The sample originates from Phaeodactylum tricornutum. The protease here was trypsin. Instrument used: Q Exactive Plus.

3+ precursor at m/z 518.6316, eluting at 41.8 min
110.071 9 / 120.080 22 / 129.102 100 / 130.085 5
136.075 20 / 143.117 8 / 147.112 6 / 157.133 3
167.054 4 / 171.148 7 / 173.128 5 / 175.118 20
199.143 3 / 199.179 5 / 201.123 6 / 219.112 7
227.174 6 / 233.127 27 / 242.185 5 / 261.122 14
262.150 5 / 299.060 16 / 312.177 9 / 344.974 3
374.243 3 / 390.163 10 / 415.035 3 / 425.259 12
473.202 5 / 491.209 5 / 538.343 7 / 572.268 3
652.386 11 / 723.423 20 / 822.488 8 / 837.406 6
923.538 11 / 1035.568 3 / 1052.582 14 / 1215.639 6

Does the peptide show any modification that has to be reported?
No, nothing to report.

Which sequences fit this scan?
1. LKPYETVANLIHR: 99%

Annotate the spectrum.
723.423 y6; 175.118 y1; 136.075 imm(Y); 1052.582 y9; 425.259 y3; 923.538 y8; 652.386 y5; 390.163 internal PYE; 110.071 imm(H); 312.177 y2; 822.488 y7; 538.343 y4; 1215.639 y10; 242.185 b2; 491.209 internal PYET

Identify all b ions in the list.
b2.